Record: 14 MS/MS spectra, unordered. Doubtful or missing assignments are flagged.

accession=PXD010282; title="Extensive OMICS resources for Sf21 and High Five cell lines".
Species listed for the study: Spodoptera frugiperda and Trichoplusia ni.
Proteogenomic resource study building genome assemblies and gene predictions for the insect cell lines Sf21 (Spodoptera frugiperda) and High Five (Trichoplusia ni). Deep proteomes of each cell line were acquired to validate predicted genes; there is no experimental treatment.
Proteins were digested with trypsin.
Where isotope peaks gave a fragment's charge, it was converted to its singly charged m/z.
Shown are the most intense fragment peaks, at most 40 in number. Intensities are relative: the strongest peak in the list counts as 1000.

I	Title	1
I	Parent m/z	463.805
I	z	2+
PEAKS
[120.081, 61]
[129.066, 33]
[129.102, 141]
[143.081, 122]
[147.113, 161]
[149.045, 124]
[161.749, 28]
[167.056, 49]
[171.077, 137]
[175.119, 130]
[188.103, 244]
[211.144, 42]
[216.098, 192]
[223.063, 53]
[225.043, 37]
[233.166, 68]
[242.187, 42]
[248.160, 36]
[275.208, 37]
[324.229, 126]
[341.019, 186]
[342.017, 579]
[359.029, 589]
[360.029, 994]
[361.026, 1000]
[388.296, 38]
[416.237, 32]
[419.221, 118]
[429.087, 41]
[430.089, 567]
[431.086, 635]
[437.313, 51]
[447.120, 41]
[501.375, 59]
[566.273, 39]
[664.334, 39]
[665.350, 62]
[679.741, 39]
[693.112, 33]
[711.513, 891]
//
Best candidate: NTPLLIKK, probability 0.75
Peak identities: {"129.102": "y1-H2O", "147.113": "y1", "188.103": "a2", "216.098": "b2", "275.208": "y2", "324.229": "int PLL", "388.296": "y3", "437.313": "int PLLI", "501.375": "y4", "711.513": "y6"}

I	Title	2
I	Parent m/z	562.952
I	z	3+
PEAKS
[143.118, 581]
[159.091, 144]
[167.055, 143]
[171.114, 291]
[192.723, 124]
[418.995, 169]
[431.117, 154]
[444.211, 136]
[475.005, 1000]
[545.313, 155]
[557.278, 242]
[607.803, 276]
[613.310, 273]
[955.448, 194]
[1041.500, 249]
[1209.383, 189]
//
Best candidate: AVTTTTASNQVAHETR, probability 0.60
Peak identities: {"143.118": "a2", "171.114": "b2", "557.278": "p-NH3(3+)", "613.310": "y5", "1041.500": "y9"}

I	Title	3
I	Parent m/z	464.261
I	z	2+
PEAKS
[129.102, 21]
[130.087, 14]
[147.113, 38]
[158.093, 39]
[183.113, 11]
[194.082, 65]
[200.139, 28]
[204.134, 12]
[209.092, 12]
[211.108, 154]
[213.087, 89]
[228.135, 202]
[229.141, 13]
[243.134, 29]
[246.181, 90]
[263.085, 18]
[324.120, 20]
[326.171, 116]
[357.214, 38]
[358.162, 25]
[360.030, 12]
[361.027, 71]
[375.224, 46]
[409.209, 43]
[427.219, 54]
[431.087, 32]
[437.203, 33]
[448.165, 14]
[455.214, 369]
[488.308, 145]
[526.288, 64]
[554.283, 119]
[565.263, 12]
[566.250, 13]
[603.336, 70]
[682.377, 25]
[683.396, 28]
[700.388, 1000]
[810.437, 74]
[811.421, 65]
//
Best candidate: VQPDLEVK, probability 0.98
Bond coverage: 6 of 7
Peak identities: {"129.102": "y1-H2O", "130.087": "y1-NH3", "147.113": "y1", "200.139": "a2", "211.108": "b2-NH3", "213.087": "int PD", "228.135": "b2", "243.134": "int LE", "246.181": "y2", "326.171": "int PDL", "357.214": "y3-H2O", "358.162": "int DLE", "375.224": "y3", "455.214": "int PDLE", "488.308": "y4", "554.283": "int PDLEV", "603.336": "y5", "682.377": "y6-H2O", "700.388": "y6", "810.437": "y7-H2O", "811.421": "y7-NH3"}

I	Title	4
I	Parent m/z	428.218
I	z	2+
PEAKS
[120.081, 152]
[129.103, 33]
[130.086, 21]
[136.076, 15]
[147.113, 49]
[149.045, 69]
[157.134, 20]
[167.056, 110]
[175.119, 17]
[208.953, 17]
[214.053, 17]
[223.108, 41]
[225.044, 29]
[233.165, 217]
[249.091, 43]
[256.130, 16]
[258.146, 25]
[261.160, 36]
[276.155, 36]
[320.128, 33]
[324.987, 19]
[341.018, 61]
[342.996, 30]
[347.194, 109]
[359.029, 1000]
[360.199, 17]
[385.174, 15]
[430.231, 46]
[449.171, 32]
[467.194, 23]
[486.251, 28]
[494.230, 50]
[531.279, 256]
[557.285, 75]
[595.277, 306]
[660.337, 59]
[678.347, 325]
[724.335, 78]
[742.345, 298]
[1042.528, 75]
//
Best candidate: IFTM(ox)AEK, probability 0.98
Bond coverage: 6 of 6
Peak identities: {"120.081": "Imm-F", "129.103": "y1-H2O", "130.086": "y1-NH3", "147.113": "y1", "233.165": "a2", "258.146": "y2-H2O", "261.160": "b2", "276.155": "y2", "320.128": "int TM(ox)A", "347.194": "y3", "430.231": "y4-CH4SO", "449.171": "int TM(ox)AE", "467.194": "int FTM(ox)A", "494.230": "y4", "531.279": "y5-CH4SO", "595.277": "y5", "678.347": "y6-CH4SO", "724.335": "y6-H2O", "742.345": "y6"}

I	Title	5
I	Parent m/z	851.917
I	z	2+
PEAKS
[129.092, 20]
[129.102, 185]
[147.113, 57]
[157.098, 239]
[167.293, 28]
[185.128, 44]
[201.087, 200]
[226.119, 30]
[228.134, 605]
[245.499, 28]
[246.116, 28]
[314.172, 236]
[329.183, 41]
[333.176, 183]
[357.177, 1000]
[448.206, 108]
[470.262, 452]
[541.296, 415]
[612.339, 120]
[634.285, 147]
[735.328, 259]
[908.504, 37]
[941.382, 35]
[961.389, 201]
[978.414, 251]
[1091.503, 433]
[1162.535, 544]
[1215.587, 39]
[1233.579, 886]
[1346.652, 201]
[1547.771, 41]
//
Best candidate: not identified

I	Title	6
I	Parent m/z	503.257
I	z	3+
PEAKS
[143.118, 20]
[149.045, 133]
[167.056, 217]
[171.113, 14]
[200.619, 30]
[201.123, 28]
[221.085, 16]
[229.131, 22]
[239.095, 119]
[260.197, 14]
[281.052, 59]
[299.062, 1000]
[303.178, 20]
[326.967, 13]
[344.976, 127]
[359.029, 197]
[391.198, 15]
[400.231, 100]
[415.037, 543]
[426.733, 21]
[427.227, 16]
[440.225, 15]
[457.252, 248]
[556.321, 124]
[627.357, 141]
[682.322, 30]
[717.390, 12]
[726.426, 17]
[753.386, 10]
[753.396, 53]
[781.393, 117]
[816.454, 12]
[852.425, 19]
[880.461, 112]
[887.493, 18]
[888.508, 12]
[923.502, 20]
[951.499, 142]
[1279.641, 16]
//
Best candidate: ELSSIYVC(cam)VPQGR, probability 0.55
Peak identities: {"229.131": "y4(2+)", "440.225": "y4-NH3", "457.252": "y4", "556.321": "y5"}

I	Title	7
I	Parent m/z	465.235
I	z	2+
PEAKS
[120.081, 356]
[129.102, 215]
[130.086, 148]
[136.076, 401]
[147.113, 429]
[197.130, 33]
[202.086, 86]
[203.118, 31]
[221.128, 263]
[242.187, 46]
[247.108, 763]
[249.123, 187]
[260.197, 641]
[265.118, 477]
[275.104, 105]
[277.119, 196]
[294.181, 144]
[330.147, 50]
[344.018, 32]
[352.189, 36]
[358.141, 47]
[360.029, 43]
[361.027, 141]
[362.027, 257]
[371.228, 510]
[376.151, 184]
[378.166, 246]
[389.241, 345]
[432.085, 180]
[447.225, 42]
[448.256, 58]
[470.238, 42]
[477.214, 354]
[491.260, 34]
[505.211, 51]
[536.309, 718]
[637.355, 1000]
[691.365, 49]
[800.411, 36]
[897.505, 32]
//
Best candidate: EYTFELK, probability 0.98
Bond coverage: 6 of 6
Peak identities: {"120.081": "Imm-F", "129.102": "y1-H2O", "130.086": "y1-NH3", "136.076": "Imm-Y", "147.113": "y1", "221.128": "int TF-CO", "242.187": "y2-H2O", "249.123": "int TF", "260.197": "y2", "265.118": "a2", "275.104": "b2-H2O", "277.119": "int FE", "371.228": "y3-H2O", "376.151": "b3-H2O", "378.166": "int TFE", "389.241": "y3", "536.309": "y4", "637.355": "y5", "800.411": "y6"}

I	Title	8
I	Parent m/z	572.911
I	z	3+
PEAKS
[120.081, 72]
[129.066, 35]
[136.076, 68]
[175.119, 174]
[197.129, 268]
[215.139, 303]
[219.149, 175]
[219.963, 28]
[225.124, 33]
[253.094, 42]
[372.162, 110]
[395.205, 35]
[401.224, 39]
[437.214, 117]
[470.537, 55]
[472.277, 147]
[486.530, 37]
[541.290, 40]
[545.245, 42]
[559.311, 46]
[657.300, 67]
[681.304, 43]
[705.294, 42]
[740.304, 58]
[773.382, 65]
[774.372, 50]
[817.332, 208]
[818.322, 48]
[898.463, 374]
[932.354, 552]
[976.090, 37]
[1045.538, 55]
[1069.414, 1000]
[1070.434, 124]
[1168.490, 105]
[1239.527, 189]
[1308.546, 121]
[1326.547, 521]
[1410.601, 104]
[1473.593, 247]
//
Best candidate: no confident match

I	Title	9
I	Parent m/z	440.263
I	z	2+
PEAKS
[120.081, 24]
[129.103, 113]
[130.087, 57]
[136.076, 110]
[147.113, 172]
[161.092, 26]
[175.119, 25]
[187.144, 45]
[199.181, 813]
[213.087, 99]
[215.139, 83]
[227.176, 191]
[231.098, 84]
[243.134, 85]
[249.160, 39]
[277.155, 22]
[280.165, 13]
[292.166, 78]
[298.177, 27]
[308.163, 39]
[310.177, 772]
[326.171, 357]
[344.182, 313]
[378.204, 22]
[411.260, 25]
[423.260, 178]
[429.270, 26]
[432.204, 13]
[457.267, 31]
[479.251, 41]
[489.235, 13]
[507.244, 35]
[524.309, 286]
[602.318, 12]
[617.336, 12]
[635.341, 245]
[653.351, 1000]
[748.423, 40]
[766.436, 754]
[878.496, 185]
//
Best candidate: LLETIYK, probability 0.95
Bond coverage: 6 of 6
Peak identities: {"129.103": "y1-H2O", "130.087": "y1-NH3", "136.076": "Imm-Y", "147.113": "y1", "187.144": "int TI-CO", "199.181": "a2", "213.087": "int ET-H2O", "215.139": "int TI", "227.176": "b2", "231.098": "int ET", "243.134": "int LE", "249.160": "int IY-CO", "277.155": "int IY", "292.166": "y2-H2O", "310.177": "y2", "326.171": "int LET-H2O", "344.182": "int LET", "378.204": "int TIY", "423.260": "y3", "429.270": "a4", "457.267": "b4", "507.244": "int ETIY", "524.309": "y4", "635.341": "y5-H2O", "653.351": "y5", "748.423": "y6-H2O", "766.436": "y6"}

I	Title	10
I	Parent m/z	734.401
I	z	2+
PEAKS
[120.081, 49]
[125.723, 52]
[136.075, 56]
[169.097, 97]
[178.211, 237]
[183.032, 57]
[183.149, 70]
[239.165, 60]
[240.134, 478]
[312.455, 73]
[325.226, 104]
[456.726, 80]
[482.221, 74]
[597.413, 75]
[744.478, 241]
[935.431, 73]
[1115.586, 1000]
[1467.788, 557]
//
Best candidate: not identified

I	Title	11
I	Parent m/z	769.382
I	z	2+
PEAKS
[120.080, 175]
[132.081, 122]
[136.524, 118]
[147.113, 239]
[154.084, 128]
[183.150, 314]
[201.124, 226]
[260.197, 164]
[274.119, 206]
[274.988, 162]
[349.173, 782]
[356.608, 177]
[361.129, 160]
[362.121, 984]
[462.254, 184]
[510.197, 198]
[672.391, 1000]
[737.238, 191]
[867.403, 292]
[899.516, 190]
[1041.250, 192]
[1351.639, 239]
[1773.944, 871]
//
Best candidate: not identified

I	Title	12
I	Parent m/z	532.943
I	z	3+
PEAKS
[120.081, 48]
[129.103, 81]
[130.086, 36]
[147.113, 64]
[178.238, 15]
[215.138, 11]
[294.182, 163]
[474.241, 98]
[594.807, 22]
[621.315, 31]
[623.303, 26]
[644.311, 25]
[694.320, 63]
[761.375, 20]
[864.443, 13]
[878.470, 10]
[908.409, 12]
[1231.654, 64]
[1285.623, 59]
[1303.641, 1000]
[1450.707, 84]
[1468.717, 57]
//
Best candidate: REQVLNRYEDFK, probability 0.80
Peak identities: {"120.081": "Imm-F", "129.103": "y1-H2O", "130.086": "y1-NH3", "147.113": "y1", "294.182": "y2", "594.807": "b9(2+)", "1285.623": "b10-H2O", "1303.641": "b10", "1450.707": "b11"}

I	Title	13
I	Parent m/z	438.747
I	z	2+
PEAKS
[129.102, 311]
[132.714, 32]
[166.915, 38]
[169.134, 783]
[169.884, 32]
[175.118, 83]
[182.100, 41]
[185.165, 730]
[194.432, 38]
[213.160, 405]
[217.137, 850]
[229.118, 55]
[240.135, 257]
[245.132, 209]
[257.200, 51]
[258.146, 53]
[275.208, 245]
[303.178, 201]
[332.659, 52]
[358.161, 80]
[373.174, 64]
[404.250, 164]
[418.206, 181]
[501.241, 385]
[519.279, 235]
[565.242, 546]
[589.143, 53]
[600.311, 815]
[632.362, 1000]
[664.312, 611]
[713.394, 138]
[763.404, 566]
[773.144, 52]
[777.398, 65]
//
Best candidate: LMIDEKK, probability 0.95
Bond coverage: 5 of 6
Peak identities: {"129.102": "y1-H2O", "217.137": "a2", "245.132": "b2", "257.200": "y2-H2O", "275.208": "y2", "358.161": "int IDE", "373.174": "int DEK", "404.250": "y3", "519.279": "y4", "632.362": "y5", "763.404": "y6"}

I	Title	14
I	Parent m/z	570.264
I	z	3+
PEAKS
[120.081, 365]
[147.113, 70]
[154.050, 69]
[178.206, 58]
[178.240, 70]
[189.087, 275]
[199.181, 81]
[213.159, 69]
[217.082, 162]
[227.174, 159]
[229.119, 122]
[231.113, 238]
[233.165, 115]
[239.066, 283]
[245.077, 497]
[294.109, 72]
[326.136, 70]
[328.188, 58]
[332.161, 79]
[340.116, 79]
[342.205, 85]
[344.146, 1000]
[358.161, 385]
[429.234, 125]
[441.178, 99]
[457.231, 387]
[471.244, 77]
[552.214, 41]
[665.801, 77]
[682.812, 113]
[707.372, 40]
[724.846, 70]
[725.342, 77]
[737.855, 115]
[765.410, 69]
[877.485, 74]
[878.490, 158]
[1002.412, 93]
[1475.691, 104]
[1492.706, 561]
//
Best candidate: none found